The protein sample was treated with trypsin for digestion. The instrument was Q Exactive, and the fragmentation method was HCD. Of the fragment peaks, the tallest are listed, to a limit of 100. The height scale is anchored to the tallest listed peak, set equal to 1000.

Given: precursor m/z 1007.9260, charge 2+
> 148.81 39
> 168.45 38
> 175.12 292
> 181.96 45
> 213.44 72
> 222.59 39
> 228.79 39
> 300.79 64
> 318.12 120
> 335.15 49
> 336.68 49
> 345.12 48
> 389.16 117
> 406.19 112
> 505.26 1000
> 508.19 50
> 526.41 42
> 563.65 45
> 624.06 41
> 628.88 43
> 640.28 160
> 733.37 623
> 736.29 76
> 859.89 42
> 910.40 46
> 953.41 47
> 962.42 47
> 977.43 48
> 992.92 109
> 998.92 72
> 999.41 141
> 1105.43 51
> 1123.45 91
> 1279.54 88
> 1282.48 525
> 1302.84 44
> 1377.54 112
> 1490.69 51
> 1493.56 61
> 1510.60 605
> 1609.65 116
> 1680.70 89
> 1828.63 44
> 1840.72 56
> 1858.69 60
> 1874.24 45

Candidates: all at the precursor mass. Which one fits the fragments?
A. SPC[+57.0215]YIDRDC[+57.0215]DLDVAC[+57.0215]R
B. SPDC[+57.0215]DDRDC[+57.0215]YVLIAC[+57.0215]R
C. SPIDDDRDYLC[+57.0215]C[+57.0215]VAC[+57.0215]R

Option A. Matched b and y fragment ions: 16 for A, 6 for B and 8 for C.

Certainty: high, 99%
Annotated peaks:
505.26 y4
733.37 y6
1510.60 b12
1282.48 b10
175.12 y1
640.28 y10++
999.41 parent-NH3++
318.12 y2-NH3
389.16 y3-NH3
1609.65 b13
1377.54 b11-H2O
406.19 y3
1123.45 y9
1680.70 b14
1279.54 y10
736.29 b6
998.92 parent-H2O++
1493.56 b12-NH3
1840.72 b15
1105.43 y9-H2O
508.19 b4
335.15 y2
345.12 b3